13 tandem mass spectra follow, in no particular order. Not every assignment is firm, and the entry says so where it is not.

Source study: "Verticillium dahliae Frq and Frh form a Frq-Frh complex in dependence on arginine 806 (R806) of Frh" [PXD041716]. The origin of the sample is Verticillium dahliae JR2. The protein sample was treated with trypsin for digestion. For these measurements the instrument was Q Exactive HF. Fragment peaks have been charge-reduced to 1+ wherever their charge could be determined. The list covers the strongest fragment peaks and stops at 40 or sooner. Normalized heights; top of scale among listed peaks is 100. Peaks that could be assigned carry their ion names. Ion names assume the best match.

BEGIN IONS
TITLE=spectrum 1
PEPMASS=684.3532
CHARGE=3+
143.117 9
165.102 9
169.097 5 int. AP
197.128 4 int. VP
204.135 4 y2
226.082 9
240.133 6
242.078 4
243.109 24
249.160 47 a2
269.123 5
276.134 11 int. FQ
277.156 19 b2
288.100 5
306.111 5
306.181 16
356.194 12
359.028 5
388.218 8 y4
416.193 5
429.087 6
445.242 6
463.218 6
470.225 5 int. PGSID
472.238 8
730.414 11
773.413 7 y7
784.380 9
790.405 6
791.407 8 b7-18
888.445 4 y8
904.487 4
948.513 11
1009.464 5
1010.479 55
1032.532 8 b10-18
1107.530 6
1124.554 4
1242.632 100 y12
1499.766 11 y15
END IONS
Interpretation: YIFQGTVPGSIDK(cam)EAPSGK
Probability: 20%
Also possible: YIFQGTVPGSIDKE(cam)APSGK (prob. 10%)
The peaks do not settle the modification site.

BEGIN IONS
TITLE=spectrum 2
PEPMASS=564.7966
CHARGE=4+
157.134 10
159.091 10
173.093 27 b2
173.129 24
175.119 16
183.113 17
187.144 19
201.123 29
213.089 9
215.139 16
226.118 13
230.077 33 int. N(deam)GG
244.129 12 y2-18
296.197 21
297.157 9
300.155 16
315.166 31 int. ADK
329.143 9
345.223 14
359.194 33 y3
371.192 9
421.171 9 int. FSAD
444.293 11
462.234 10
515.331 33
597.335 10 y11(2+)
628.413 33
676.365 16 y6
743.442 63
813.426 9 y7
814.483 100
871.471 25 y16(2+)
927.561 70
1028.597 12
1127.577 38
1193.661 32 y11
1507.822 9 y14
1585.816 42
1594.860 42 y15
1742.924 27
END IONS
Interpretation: ATN(deam)GGIFSADKPGLLHLGFPDK
Probability: 90%
Error: -0.6 ppm

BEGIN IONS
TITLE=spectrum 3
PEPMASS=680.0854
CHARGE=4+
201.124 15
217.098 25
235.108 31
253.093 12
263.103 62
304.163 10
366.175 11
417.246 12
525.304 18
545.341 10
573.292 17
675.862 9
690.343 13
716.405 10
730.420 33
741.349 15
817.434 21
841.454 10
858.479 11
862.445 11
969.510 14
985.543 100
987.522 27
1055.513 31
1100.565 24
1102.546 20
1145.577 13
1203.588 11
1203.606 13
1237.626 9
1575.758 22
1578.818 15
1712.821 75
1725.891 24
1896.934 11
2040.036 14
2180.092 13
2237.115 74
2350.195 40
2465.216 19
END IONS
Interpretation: not identified

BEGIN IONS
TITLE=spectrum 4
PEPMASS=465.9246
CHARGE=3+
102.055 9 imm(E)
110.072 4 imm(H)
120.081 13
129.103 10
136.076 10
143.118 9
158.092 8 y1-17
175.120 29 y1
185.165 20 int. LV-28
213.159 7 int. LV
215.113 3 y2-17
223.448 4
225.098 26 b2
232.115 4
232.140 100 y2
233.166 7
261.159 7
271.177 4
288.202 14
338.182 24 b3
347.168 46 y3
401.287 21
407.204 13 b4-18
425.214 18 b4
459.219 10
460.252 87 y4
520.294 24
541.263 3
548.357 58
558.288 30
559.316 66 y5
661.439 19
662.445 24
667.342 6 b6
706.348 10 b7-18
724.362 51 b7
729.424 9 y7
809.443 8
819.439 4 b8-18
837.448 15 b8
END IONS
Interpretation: SHISIEGLVLDGR
Probability: 99%
Error: +0.1 ppm
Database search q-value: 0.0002
Source protein: Argininosuccinate synthase (BJF96_g8571, A0A2J8D106)
Protein's organism: Verticillium dahliae
Cleavage: one end was not made by the enzyme

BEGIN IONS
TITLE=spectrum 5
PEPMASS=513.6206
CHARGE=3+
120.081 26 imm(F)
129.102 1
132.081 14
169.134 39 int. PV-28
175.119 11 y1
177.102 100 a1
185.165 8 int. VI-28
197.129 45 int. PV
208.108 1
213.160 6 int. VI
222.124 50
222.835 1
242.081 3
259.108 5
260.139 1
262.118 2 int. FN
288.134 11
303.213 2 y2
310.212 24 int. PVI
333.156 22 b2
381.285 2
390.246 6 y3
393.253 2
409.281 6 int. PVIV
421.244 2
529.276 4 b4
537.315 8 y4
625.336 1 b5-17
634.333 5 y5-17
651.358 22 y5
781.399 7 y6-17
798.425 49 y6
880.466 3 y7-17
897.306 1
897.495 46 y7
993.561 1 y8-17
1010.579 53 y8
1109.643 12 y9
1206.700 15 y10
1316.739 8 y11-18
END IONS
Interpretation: (cam)-FQPVIVFNFSKR
Probability: 70%

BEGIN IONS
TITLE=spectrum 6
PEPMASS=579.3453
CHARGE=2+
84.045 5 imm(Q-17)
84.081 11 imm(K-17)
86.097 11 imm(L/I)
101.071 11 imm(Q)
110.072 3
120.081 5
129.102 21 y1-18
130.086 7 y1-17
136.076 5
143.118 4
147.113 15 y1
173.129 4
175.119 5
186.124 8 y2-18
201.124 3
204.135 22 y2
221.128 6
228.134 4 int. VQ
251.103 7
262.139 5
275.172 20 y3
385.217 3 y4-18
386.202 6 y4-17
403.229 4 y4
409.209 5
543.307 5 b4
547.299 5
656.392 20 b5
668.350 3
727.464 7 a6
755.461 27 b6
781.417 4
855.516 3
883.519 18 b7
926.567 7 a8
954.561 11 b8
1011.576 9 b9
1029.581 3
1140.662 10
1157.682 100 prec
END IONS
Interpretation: (carb)-RVMLLVQAGK
Probability: 60%

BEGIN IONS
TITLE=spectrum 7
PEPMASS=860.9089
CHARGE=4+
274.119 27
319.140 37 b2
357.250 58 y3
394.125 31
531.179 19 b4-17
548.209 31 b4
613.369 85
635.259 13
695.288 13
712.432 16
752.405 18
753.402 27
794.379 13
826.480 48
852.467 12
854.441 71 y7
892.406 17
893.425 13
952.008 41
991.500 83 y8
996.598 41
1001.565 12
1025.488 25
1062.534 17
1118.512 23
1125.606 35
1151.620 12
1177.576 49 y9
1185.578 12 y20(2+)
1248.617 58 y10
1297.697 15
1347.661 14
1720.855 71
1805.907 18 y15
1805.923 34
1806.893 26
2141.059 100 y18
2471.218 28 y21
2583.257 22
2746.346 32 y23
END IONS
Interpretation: (cam)-FNNDFFQTTQPHTPFDVVAWHGNYYPIK
Probability: 25%

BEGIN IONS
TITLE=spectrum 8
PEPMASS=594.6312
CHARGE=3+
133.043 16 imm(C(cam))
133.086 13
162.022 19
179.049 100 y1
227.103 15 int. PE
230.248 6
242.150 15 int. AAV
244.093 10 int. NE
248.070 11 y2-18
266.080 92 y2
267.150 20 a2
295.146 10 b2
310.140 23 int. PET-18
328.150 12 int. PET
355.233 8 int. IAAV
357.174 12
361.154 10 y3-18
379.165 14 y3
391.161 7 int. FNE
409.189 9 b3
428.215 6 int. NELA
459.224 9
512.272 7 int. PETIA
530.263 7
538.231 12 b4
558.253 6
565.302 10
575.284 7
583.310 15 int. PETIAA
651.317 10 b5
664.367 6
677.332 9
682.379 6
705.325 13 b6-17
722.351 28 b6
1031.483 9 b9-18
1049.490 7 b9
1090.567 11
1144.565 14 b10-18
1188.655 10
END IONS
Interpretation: FFNELAPETIAAVLSC(cam)
Probability: 99%
Error: +0.7 ppm
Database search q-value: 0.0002
Cleavage: one end was not made by the enzyme

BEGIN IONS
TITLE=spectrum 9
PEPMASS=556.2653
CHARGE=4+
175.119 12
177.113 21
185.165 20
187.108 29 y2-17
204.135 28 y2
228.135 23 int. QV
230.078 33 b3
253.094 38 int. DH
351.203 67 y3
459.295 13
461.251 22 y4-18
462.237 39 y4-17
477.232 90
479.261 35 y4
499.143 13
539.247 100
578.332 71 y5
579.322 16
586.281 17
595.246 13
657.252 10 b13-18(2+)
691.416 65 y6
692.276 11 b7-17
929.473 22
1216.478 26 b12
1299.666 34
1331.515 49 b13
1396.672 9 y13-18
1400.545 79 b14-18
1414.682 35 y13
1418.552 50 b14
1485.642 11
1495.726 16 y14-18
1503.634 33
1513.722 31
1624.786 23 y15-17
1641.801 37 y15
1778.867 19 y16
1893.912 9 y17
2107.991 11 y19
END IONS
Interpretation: GGDVDHQVDAALDSLLVQFGK plus a calcium ion in place of two protons (+37.947 Da), site not determined
Probability: 90%
Source protein: Transaldolase (BJF96_g5255, A0A444RSW9)
Protein's organism: Verticillium dahliae

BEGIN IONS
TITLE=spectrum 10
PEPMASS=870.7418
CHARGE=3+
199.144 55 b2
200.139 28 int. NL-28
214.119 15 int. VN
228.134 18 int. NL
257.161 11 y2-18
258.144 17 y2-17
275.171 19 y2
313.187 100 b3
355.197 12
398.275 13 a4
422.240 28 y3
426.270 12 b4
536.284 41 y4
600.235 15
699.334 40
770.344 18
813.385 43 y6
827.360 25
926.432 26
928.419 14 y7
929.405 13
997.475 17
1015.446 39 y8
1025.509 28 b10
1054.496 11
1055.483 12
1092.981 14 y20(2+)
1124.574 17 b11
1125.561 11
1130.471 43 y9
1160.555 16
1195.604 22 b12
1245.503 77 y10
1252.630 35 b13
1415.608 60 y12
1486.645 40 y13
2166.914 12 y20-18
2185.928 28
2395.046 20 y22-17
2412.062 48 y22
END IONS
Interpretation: VVNLSSSSHNVAGLN(deam)DSDNYNFQK
Probability: 99%
Error: +1.6 ppm
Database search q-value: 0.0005

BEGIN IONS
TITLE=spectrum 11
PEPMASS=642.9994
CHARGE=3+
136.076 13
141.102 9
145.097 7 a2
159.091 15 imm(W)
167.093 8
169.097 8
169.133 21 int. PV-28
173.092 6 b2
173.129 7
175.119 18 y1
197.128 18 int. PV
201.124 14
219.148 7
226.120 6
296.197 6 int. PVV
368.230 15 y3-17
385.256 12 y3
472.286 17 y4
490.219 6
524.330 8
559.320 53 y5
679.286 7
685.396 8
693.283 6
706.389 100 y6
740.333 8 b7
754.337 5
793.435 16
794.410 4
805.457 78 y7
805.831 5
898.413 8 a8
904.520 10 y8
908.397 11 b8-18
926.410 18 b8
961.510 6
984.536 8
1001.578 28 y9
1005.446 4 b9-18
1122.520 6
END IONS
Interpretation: ATGNTH(cam)TWPVVFSSPIR
Probability: 45%
Also possible: (cam)-ATGNTHTWPVVFSSPIR (prob. 25%)
The peaks do not settle the modification site.

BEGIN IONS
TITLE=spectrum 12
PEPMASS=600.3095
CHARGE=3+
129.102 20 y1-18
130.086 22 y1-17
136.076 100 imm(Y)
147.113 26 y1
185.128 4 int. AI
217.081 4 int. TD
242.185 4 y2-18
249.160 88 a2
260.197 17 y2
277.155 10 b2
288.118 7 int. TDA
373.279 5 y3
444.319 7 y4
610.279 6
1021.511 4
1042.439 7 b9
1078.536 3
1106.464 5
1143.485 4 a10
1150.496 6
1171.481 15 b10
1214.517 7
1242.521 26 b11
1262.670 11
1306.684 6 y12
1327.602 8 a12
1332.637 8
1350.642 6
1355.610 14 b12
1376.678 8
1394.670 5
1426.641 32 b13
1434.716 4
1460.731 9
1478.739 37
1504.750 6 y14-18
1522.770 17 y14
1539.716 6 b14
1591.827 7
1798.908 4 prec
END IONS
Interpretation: YITDAITPEEAIALLK and a calcium ion in place of two protons (+37.947 Da), position not fixed by the fragments
Probability: 90%
Source protein: Mandelate racemase/muconate lactonizing enzyme C-terminal domain-containing protein (BJF96_g3014, A0A2J8F7A9)
Protein's organism: Verticillium dahliae

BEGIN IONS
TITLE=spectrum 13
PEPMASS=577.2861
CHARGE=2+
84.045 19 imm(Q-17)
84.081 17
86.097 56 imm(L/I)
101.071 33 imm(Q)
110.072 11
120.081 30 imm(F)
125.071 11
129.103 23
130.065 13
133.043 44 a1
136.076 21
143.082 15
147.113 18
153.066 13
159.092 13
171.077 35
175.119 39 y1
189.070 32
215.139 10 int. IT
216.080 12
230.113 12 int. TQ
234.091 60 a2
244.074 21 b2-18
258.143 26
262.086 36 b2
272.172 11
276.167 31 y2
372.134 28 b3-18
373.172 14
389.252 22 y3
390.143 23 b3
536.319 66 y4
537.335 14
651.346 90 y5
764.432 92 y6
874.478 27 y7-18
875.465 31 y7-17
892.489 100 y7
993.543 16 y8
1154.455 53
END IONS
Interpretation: C(cam)TQLDFITR
Probability: 99%
Error: -1.8 ppm
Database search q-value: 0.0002
Source protein: Endonuclease/exonuclease/phosphatase domain-containing protein (BJF96_g9246, A0A2J8FC20)
Protein's organism: Verticillium dahliae
Cleavage: one end was not made by the enzyme